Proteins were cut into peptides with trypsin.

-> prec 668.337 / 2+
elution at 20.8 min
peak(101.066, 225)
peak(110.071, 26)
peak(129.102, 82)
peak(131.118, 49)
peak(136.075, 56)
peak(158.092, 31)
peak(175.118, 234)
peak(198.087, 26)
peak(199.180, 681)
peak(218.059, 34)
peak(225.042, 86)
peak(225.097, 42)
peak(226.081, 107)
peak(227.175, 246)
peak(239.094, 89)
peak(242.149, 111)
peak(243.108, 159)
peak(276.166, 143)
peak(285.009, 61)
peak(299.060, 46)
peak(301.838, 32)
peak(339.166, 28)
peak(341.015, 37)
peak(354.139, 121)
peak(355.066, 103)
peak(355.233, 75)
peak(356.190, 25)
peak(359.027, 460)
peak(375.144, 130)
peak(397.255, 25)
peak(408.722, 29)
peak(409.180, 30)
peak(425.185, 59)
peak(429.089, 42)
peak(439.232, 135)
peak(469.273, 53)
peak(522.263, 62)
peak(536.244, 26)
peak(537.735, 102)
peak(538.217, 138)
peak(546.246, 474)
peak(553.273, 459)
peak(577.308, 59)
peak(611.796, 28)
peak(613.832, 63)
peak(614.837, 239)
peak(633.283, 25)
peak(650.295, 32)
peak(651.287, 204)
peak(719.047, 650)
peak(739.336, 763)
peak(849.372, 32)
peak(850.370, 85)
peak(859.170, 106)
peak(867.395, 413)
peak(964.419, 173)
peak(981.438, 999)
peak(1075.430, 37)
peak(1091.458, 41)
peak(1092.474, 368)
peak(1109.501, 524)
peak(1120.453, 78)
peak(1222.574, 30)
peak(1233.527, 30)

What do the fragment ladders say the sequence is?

The precursor ion (m/z 668.337, charge 2+) has a neutral mass of 1334.659 Da.

y series | from C-terminus | start H2O + H+ (19.018):
y1 175.118: +156.100 = R
y2 276.166: +101.048 = T
y3 439.232: +163.066 = Y
y4 553.273: +114.041 = N
y(n) 739.336: +186.063 = tentatively W, or A + D, or E + G, order unknown
y(n) 867.395: +128.059 = Q
y(n) 981.438: +114.043 = N
y(n) 1109.501: +128.063 = Q
y(n) 1222.574: +113.073 = L/I
Step from the last y ion to MH+: 113.09 = L/I

For the b series, read from the N-terminus and start from a proton (1.007):
b2 227.175: +226.168 = tentatively L/I + L/I
b3 355.233: +128.058 = Q
b4 469.273: +114.040 = N

These singly charged ions give only part of the sequence: LLQNQ[gap 186.063]NYTR. Any L could be I.

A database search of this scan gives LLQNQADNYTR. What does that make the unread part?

The gap of 186.063 is AD, calculated 186.064.
Total: 1334.658 Da calculated, 1334.659 Da from the precursor.

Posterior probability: 0.99
Fragment matches: [(136.075, "immonium Y"), (158.092, "y1-NH3"), (175.118, "y1"), (199.180, "a2"), (227.175, "b2"), (242.149, "int. LQ"), (243.108, "int. QN"), (276.166, "y2"), (355.233, "b3"), (356.190, "int. LQN"), (439.232, "y3"), (469.273, "b4"), (536.244, "y4-NH3"), (546.246, "y9-H2O^2"), (553.273, "y4"), (611.796, "y10^2"), (650.295, "y5-H2O"), (739.336, "y6"), (850.370, "y7-NH3"), (867.395, "y7"), (964.419, "y8-NH3"), (981.438, "y8"), (1092.474, "y9-NH3"), (1109.501, "y9"), (1222.574, "y10")]